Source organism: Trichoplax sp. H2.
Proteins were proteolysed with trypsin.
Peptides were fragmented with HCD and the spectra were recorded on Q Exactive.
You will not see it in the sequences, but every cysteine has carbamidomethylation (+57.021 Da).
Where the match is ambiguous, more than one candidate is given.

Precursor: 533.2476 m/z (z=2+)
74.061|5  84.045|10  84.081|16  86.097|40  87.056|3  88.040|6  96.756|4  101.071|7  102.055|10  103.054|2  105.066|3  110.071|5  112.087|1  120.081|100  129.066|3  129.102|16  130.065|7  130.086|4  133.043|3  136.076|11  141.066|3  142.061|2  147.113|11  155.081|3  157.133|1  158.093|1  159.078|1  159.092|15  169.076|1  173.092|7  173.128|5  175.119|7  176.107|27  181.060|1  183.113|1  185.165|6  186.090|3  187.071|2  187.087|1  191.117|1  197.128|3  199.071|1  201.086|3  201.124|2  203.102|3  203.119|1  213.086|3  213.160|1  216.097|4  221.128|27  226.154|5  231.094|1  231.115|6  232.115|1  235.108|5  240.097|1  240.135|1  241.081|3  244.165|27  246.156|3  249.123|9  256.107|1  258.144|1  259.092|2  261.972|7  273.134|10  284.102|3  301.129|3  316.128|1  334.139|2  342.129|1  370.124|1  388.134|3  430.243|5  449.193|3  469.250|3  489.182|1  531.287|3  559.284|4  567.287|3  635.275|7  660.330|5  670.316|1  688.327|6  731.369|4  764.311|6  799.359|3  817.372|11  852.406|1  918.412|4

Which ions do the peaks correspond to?
147.11 = y1 +K, 244.17 = y2 +P, 430.24 = y3 +W, 559.28 = y4 +E, 688.33 = y5 +E, 817.37 = y6 +E, 918.41 = y7 +T, 249.12 = b2 +FT, 129.10 = y1-18, 130.09 = y1-17, 226.15 = y2-18, 670.32 = y5-18, 799.36 = y6-18, 231.12 = b2-18, 221.13 = a2, 241.08 = int EE-18, 259.09 = int EE, 316.13 = int EW, 370.12 = int EEE-18, 388.13 = int EEE, 489.18 = int TEEE, 74.06 = imm(T), 84.05 = imm(E-18), 84.08 = imm(K-17), 102.06 = imm(E), 120.08 = imm(F), 159.09 = imm(W)

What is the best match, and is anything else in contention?
FTEEEWPK (99%)

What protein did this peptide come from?
Glutathione transferase (TRIADDRAFT_58007, B3S2F5, Trichoplax adhaerens), residues 34 to 41.

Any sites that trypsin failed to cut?
None present.

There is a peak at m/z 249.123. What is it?
The ion b2 accounts for m/z 249.123: the first 2 residues (FT), charge 1+.